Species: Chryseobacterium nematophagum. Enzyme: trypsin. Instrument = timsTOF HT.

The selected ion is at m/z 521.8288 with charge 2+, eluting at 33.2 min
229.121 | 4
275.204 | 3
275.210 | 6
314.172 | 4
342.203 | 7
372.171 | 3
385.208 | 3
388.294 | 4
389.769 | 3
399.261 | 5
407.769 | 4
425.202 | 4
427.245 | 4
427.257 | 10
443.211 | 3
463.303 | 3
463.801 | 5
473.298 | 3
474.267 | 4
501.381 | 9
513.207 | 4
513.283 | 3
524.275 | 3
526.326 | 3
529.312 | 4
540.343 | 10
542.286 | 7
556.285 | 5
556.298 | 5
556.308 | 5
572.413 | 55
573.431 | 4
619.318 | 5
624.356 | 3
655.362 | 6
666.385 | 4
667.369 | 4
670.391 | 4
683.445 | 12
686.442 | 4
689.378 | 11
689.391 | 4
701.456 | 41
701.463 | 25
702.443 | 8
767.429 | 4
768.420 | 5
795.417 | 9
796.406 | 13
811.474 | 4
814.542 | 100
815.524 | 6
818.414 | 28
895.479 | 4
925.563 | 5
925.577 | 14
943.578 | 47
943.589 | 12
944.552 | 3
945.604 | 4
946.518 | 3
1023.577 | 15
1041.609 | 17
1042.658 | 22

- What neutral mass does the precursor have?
  The value is 1041.643 Da, the product of (m/z − 1.00728) and 2.

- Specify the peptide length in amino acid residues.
  The peptide is 9 residues long.

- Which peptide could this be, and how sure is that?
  {"VELEALIKK": "near certain"}

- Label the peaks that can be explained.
  814.54: y7, 572.41: y5, 943.58: y8, 701.46: y6, 1042.66: precursor, 925.58: y8-18, 683.45: y6-18, 427.26: int(LEAL), 501.38: y4, 342.20: b3, 542.29: b5, 655.36: b6, 275.21: y2, 399.26: y7-17^2, 388.29: y3, 229.12: b2, 407.77: y7^2, 314.17: int(LEA), 524.28: b5-18

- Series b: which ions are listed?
  b2, b3, b5 and b6.

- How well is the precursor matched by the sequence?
  Theoretical m/z = 521.8290, thus error = -0.3 ppm.

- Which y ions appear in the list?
  y2, y3, y4, y5, y6, y7 and y8.

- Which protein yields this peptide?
  Alpha-amylase (D1632_16095, A0A3M7LA46), residues 148 to 156.